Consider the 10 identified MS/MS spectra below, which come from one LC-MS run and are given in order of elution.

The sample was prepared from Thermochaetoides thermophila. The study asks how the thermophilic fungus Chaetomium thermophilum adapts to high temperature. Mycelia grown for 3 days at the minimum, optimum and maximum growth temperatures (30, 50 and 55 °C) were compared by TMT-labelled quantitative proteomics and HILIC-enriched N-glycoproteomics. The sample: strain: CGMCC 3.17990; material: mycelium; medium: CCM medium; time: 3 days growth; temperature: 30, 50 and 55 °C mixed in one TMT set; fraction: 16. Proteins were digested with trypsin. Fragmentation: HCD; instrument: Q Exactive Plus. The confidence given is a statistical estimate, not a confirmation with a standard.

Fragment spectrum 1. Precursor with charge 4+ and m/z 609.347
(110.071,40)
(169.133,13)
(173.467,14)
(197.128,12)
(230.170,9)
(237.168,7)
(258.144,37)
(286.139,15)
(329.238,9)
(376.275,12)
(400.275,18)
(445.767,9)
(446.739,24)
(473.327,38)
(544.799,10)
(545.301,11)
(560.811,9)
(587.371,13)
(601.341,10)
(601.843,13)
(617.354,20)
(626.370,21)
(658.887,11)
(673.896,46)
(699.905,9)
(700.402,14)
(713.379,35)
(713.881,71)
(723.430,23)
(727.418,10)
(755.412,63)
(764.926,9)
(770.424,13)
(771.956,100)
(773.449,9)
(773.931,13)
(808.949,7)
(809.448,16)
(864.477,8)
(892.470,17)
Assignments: 376.275 -> y1+ +K(tmt), 473.327 -> y2+ +P, 237.168 -> y2++, 587.371 -> y3+ +N, 560.811 -> y8++, 617.354 -> y9++ +L, 673.896 -> y10++ +L, 723.430 -> y11++ +V, 771.956 -> y12++ +P, 329.238 -> b1+ +(tmt)-V, 400.275 -> b2+ +A, 626.370 -> b4+ +PE, 755.412 -> b5+ +E, 892.470 -> b6+ +H, 446.739 -> b6++, 544.799 -> b8++ +PV, 601.341 -> b9++ +L, 727.418 -> a5+, 864.477 -> a6+, 169.133 -> int. PV-CO, 197.128 -> int. PV, 110.071 -> imm(H), 230.170 -> intact tag, 545.301 -> b8++ 13C, 601.843 -> b9++ 13C
Peptide matches:
1. (tmt)-VAPEEHPVLLTEAPINPK(tmt) + a sodium ion in place of a proton (+21.982 Da) (site open) (high)
Measured neutral mass: 2433.359 Da

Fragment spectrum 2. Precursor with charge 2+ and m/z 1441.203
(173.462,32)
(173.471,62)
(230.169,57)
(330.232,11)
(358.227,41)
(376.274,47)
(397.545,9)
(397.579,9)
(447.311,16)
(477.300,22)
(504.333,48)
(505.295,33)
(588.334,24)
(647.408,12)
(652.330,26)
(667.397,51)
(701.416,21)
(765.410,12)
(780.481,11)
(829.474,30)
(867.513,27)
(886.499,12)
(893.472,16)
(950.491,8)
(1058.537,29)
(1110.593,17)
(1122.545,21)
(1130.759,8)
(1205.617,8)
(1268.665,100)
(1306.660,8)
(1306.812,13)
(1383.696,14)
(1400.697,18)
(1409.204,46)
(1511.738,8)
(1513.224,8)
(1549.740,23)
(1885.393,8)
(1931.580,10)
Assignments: 376.274 -> y1+ +K(tmt), 447.311 -> y2+ +A, 504.333 -> y3+ +G, 667.397 -> y4+ +Y, 780.481 -> y5+ +I, 867.513 -> y6+ +S, 1110.593 -> y9+ +GGE, 1268.665 -> y11+ +GT, 1383.696 -> y12+ +N(deam), 1511.738 -> y14+ +AG, 358.227 -> b1+ +(tmt)-Q, 505.295 -> b2+ +F, 652.330 -> b3+ +M(ox), 765.410 -> b4+ +I, 893.472 -> b5+ +Q, 950.491 -> b6+ +G, 1122.545 -> b8+ +GD, 588.334 -> b3-CH4SO+, 701.416 -> b4-CH4SO+, 829.474 -> b5-CH4SO+, 886.499 -> b6-CH4SO+, 1058.537 -> b8-CH4SO+, 1205.617 -> b9-CH4SO+, 1306.660 -> b10-CH4SO+, 1549.740 -> b13-CH4SO+, 330.232 -> a1+, 477.300 -> a2+, 1409.204 -> precursor-CH4SO++, 230.169 -> intact tag
Peptide matches:
1. (tmt)-QFM(ox)IQGGDFTAGN(deam)GTGGESIYGAK(tmt) (high)
Explained intensity: 81% | Measured neutral mass: 2880.391 Da

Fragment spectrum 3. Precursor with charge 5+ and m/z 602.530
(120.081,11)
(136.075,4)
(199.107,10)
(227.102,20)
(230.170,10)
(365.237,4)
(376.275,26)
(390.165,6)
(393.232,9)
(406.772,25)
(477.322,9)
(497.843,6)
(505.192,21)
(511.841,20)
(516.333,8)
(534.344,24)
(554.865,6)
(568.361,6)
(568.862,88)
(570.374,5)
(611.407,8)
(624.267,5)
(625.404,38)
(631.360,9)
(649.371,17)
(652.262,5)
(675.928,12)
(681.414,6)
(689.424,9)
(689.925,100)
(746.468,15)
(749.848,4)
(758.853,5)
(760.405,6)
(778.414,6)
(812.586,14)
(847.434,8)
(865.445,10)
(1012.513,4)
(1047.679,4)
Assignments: 376.275 -> y1+ +K(tmt), 477.322 -> y2+ +T, 534.344 -> y3+ +G, 649.371 -> y4+ +D, 778.414 -> y5+ +E, 865.445 -> y6+ +S, 1012.513 -> y7+ +F, 758.853 -> y11++, 406.772 -> b4++, 511.841 -> b6++ +PL, 568.862 -> b7++ +N, 625.404 -> b8++ +L, 689.925 -> b9++ +E, 746.468 -> b10++ +I, 516.333 -> y3-H2O+, 631.360 -> y4-H2O+, 760.405 -> y5-H2O+, 847.434 -> y6-H2O+, 749.848 -> y11-H2O++, 681.414 -> b9-NH3++, 199.107 -> int. PE-CO, 227.102 -> int. PE, 390.165 -> int. PEY, 505.192 -> int. PEYD, 652.262 -> int. PEYDF, 120.081 -> imm(F), 136.075 -> imm(Y), 230.170 -> intact tag
Peptide matches:
1. (tmt)-K(tmt)GPAPLNLEIPEYDFSEDGTK(tmt) with an M+1 precursor (very high)
Explained intensity: 85% | Measured neutral mass: 3007.614 Da (M+1 peak)

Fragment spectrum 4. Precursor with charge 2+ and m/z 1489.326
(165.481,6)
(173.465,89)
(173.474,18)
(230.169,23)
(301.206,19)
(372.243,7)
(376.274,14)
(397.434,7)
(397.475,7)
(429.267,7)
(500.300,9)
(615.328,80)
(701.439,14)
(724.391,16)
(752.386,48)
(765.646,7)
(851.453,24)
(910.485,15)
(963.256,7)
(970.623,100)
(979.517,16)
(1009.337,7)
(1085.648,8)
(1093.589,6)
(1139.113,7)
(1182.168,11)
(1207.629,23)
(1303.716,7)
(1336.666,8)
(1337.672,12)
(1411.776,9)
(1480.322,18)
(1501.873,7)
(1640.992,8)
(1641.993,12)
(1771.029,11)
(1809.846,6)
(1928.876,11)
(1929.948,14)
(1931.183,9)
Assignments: 376.274 -> y1+ +K(tmt), 701.439 -> y4+ +PEV, 970.623 -> y6+ +LR, 1085.648 -> y7+ +D, 1640.992 -> y12+, 301.206 -> b1+ +(tmt)-A, 372.243 -> b2+ +A, 429.267 -> b3+ +G, 500.300 -> b4+ +A, 615.328 -> b5+ +D, 752.386 -> b6+ +H, 851.453 -> b7+ +V, 979.517 -> b8+ +Q, 1207.629 -> b10+ +ID, 1336.666 -> b11+ +E, 724.391 -> a6+, 1480.322 -> precursor-NH3++, 230.169 -> intact tag, 1337.672 -> b11+ 13C, 1641.993 -> y12+ 13C
Peptide matches:
1. (tmt)-AAGADHVQIDEPVLVFDLRPEVK(tmt) with an M+1 precursor (very high)
Explained intensity: 64% | Measured neutral mass: 2976.637 Da (M+1 peak)

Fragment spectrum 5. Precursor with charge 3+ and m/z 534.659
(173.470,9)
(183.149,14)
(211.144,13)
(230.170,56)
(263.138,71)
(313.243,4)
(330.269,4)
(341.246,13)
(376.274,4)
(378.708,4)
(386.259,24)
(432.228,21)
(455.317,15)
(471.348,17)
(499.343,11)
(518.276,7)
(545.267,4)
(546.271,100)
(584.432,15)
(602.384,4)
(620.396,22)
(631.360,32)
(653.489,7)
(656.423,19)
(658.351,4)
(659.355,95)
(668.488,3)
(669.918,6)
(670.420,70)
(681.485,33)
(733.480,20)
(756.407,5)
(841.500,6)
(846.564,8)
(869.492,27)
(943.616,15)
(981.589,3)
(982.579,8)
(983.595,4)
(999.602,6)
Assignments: 263.138 -> y2+ +PF, 620.396 -> y3+ +K(tmt), 733.480 -> y4+ +I, 846.564 -> y5+ +L, 943.616 -> y6+ +P, 432.228 -> b2+ +(tmt)-SD, 546.271 -> b3+ +N, 659.355 -> b4+ +L, 756.407 -> b5+ +P, 869.492 -> b6+ +L, 982.579 -> b7+ +I, 670.420 -> b8++ +K(tmt), 602.384 -> y3-H2O+, 518.276 -> a3+, 631.360 -> a4+, 841.500 -> a6+, 183.149 -> int. LP-CO, 211.144 -> int. LP, 455.317 -> int. K(tmt)P, 471.348 -> int. IK(tmt), 584.432 -> int. LIK(tmt), 681.485 -> int. PLIK(tmt), 230.170 -> intact tag
Peptide matches:
1. (tmt)-SDNLPLIK(tmt)PF (very high)
Explained intensity: 84% | Measured neutral mass: 1600.955 Da

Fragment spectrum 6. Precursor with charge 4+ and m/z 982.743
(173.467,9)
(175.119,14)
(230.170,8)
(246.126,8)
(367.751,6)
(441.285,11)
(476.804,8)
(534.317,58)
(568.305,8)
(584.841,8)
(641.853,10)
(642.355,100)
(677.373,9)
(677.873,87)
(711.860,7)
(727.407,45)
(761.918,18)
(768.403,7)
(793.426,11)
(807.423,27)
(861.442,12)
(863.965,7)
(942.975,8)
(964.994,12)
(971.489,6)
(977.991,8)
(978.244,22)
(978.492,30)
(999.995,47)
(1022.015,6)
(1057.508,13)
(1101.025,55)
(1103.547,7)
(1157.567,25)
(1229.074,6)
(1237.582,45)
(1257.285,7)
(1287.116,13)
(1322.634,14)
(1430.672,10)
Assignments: 175.119 -> y1+ +R, 568.305 -> y9++, 711.860 -> y12++ +GTE, 768.403 -> y13++ +L, 861.442 -> y14++ +W, 942.975 -> y15++ +Y, 999.995 -> y16++ +N, 1057.508 -> y17++ +D, 1101.025 -> y18++ +S, 1157.567 -> y19++ +I, 1237.582 -> y20++ +C(cam), 1287.116 -> y21++ +V, 1322.634 -> y22++ +A, 1430.672 -> y24++ +TD, 367.751 -> b2++ +(tmt)-K(tmt)F, 441.285 -> b3++ +F, 476.804 -> b4++ +A, 534.317 -> b5++ +D, 584.841 -> b6++ +T, 642.355 -> b7++ +D, 677.873 -> b8++ +A, 727.407 -> b9++ +V, 807.423 -> b10++ +C(cam), 863.965 -> b11++ +I, 964.994 -> b13++ +SD, 1022.015 -> b14++ +N, 1103.547 -> b15++ +Y, 1229.074 -> y20-NH3++, 977.991 -> precursor-H2O++++, 978.244 -> precursor-NH3++++, 230.170 -> intact tag, 978.492 -> precursor-NH3++++ 13C
Peptide matches:
1. (tmt)-K(tmt)FFADTDAVC(cam)ISDNYWLGTERPC(cam)LTYGLR with an M+1 precursor (very high)
Explained intensity: 90% | Measured neutral mass: 3926.943 Da (M+1 peak)

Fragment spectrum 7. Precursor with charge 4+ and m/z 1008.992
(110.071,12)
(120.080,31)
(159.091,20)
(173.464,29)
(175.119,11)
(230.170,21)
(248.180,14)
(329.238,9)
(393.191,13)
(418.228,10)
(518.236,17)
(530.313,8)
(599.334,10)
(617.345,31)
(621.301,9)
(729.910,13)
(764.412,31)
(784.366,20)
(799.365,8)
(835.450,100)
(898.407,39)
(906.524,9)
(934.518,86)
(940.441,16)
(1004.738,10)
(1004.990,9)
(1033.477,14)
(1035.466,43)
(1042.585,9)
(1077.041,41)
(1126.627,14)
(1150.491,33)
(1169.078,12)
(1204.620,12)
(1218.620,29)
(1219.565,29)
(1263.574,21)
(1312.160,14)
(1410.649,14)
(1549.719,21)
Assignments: 175.119 -> y1+ +R, 393.191 -> y3+ +SM, 621.301 -> y5+ +VE, 784.366 -> y6+ +Y, 898.407 -> y7+ +N, 1035.466 -> y8+ +H, 518.236 -> y8++, 1150.491 -> y9+ +D, 1263.574 -> y10+ +L, 1410.649 -> y11+ +F, 940.441 -> y15++, 1549.719 -> y23++, 1033.477 -> y23+++, 329.238 -> b1+ +(tmt)-V, 530.313 -> b3+ +SN, 617.345 -> b4+ +S, 764.412 -> b5+ +F, 835.450 -> b6+ +A, 934.518 -> b7+ +V, 1077.041 -> b15++, 1169.078 -> b17++ +PS, 1218.620 -> b18++ +V, 599.334 -> b4-H2O+, 906.524 -> a7+, 110.071 -> imm(H), 120.080 -> imm(F), 159.091 -> imm(W), 230.170 -> intact tag
Peptide matches:
1. (tmt)-VSNSFAVPFEEDEK(tmt)DPSVWFLDHNYVESMR with an M+1 precursor (very high)
Explained intensity: 81% | Measured neutral mass: 4031.939 Da (M+1 peak)

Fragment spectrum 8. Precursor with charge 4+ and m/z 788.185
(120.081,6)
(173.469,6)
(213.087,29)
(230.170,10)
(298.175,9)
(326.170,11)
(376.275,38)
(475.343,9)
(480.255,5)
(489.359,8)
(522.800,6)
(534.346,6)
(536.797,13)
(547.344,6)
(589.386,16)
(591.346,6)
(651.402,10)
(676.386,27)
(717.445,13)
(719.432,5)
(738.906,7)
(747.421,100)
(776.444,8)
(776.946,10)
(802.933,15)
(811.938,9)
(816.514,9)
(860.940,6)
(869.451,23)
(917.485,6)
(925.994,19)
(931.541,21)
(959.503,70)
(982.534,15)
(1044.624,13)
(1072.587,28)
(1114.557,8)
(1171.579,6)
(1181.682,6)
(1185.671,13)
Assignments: 376.275 -> y1+ +K(tmt), 475.343 -> y2+ +V, 589.386 -> y3+ +N, 717.445 -> y4+ +Q, 816.514 -> y5+ +V, 931.541 -> y6+ +D, 1044.624 -> y7+ +L, 1181.682 -> y8+ +H, 591.346 -> y8++, 811.938 -> y12++, 869.451 -> y13++ +D, 925.994 -> y14++ +L, 982.534 -> y15++ +L, 547.344 -> b3+ +(tmt)-AVF, 676.386 -> b4+ +E, 747.421 -> b5+ +A, 959.503 -> b7+ +PD, 1072.587 -> b8+ +I, 1185.671 -> b9+ +L, 738.906 -> y11-NH3++, 802.933 -> y12-H2O++, 860.940 -> y13-NH3++, 917.485 -> y14-NH3++, 719.432 -> a5+, 213.087 -> int. PD, 326.170 -> int. PDI, 120.081 -> imm(F), 230.170 -> intact tag
Peptide matches:
1. (tmt)-AVFEAPDILLLDEPTNHLDVQNVK(tmt) with an M+1 precursor (very high)
Explained intensity: 85% | Measured neutral mass: 3148.711 Da (M+1 peak)

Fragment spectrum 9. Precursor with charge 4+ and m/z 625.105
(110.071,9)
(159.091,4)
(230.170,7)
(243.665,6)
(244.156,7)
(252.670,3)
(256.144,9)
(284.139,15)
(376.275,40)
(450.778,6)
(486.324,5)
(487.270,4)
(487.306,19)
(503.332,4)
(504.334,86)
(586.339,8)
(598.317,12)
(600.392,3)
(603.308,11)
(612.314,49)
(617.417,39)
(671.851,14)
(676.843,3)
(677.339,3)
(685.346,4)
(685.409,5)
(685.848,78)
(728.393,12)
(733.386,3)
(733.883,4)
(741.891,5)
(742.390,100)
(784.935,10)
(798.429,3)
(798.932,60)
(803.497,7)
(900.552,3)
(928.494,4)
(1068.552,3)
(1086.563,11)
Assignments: 376.275 -> y1+ +K(tmt), 504.334 -> y2+ +Q, 252.670 -> y2++, 617.417 -> y3+ +L, 803.497 -> y4+ +W, 900.552 -> y5+ +P, 450.778 -> y5++, 487.270 -> b2+ +(tmt)-EQ, 586.339 -> b3+ +V, 685.409 -> b4+ +V, 928.494 -> b6+ +NE, 1086.563 -> b8+ +GT, 612.314 -> b9++ +H, 685.848 -> b10++ +F, 742.390 -> b11++ +L, 798.932 -> b12++ +I, 486.324 -> y2-H2O+, 487.306 -> y2-NH3+, 244.156 -> y2-NH3++, 600.392 -> y3-NH3+, 1068.552 -> b8-H2O+, 603.308 -> b9-H2O++, 676.843 -> b10-H2O++, 677.339 -> b10-NH3++, 733.386 -> b11-H2O++, 733.883 -> b11-NH3++, 256.144 -> int. PW-CO, 284.139 -> int. PW, 110.071 -> imm(H), 159.091 -> imm(W), 230.170 -> intact tag
Peptide matches:
1. (tmt)-EQVVNEGTHFLIPWLQK(tmt) with an M+1 precursor (very high)
Explained intensity: 90% | Measured neutral mass: 2496.391 Da (M+1 peak)

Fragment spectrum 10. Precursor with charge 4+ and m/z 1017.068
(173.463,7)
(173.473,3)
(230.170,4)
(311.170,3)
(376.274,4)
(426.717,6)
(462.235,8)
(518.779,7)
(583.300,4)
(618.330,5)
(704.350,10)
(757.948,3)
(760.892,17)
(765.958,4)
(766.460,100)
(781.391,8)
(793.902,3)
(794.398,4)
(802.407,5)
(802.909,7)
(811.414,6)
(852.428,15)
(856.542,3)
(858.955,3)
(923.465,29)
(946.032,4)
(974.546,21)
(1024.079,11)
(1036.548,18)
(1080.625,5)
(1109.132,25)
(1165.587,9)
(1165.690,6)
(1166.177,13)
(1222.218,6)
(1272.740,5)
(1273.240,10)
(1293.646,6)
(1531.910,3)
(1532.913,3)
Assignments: 376.274 -> y1+ +K(tmt), 856.542 -> y6+, 1531.910 -> y12+, 766.460 -> y12++, 946.032 -> y15++ +MLD, 974.546 -> y16++ +G, 1024.079 -> y17++ +V, 1080.625 -> y18++ +L, 1109.132 -> y19++ +G, 1222.218 -> y21++ +LL, 1272.740 -> y22++ +T, 618.330 -> b4+, 781.391 -> b5+ +Y, 852.428 -> b6+ +A, 923.465 -> b7+ +A, 1036.548 -> b8+ +L, 1165.587 -> b9+ +E, 1293.646 -> b10+ +Q, 757.948 -> y12-NH3++, 230.170 -> intact tag, 1273.240 -> y22++ 13C, 1532.913 -> y12+ 13C
Peptide matches:
1. (tmt)-STAEYAALEQNLTLLGLVGMLDPPRPEVPAAIQK(tmt) with an M+1 precursor (very high)
Explained intensity: 72% | Measured neutral mass: 4064.243 Da (M+1 peak)